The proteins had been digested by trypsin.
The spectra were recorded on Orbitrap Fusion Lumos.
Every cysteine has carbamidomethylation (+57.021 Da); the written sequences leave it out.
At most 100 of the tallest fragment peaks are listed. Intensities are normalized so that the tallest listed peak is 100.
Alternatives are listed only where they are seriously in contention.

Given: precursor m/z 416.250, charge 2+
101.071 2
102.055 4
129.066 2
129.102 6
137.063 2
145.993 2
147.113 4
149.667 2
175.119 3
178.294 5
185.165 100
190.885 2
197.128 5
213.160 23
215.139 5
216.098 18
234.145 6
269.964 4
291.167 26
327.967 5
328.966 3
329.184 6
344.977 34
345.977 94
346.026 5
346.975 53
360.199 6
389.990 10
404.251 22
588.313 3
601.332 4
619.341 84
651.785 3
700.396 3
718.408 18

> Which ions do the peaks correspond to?
101.071 → imm. Q
129.102 → y1-H2O
147.113 → y1
185.165 → a2
213.160 → b2
216.098 → internal-SQ
234.145 → y2
291.167 → y3
329.184 → internal-SQI
404.251 → y4
601.332 → y6-H2O
619.341 → y6
700.396 → y7-H2O
718.408 → y7

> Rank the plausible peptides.
LVSQIGSK
P(correct): 99%

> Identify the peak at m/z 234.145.
The ion at m/z 234.145 is y2, corresponding to the last 2 residues (SK), charge 1+.

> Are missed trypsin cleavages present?
Missed sites: 0.

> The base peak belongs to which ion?
The peak at m/z 185.165 belongs to a2, i.e. the first 2 residues (LV), charge 1+, minus CO.